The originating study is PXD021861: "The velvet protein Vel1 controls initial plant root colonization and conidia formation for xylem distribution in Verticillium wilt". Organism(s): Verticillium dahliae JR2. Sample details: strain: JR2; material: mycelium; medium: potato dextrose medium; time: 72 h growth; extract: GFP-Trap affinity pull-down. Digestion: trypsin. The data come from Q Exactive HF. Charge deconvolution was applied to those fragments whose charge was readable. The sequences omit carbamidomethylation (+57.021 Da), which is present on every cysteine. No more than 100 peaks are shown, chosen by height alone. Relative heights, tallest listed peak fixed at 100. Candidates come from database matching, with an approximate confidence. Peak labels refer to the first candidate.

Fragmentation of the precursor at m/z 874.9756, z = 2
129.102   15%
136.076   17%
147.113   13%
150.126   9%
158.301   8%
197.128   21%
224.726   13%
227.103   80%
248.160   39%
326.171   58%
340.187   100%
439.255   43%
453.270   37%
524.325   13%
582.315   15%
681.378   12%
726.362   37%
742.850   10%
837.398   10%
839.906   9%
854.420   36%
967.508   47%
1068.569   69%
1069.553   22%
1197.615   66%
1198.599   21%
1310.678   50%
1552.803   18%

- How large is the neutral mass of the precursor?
  1747.937 Da = 2 × (m/z − 1.00728).

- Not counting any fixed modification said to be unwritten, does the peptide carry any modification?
  No, none to report.

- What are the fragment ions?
  int. PEL (340.187) | int. PE (227.103) | y9 (1068.569) | y10 (1197.615) | b3 (326.171) | y11 (1310.678) | y8 (967.508) | b4 (439.255) | y2 (248.160) | y6 (726.362) | int. PELL (453.270) | y7 (854.420) | b2 (197.128) | y13 (1552.803) | Imm-Y (136.076) | y1-H2O (129.102) | int. PELLE (582.315) | y1 (147.113) | b6 (681.378) | y7-NH3 (837.398)

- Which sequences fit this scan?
  VPELLETIQSDLYTK - fairly confident

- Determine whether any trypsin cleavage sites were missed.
  None present.

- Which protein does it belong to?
  proline--tRNA ligase (BJF96_g3605, A0A2J8F529), residues 457 to 471.

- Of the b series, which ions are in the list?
  b2, b3, b4 and b6.